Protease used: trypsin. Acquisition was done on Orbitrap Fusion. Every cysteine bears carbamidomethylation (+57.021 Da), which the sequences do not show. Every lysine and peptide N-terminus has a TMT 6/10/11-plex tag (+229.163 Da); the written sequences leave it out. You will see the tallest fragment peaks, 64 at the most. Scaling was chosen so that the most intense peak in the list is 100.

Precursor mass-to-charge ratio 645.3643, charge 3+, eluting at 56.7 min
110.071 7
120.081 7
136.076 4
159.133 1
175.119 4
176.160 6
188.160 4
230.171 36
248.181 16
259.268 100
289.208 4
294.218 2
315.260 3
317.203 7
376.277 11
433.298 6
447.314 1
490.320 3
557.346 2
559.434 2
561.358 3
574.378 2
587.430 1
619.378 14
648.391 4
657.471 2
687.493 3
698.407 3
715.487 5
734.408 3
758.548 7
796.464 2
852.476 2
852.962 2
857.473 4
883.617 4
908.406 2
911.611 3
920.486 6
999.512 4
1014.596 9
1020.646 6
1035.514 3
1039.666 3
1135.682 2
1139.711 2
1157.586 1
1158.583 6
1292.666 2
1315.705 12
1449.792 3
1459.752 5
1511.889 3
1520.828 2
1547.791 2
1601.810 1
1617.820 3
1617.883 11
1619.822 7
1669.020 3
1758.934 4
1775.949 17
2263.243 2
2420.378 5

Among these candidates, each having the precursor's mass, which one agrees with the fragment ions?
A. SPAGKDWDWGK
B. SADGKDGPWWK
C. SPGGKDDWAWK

A
Matched fragment ions of the b and y series: 12 for A, 3 for B and 4 for C.

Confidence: confident, 99%
Matched peaks: 230.171 = whole tag, 619.378 = y3, 1315.705 = b8, 1617.883 = y10, 376.277 = y1, 1014.596 = b6, 317.203 = b1, 920.486 = y5, 433.298 = y2, 289.208 = a1, 1035.514 = y6, 734.408 = y4, 698.407 = internal PAGKD, 1449.792 = y8, 1520.828 = y9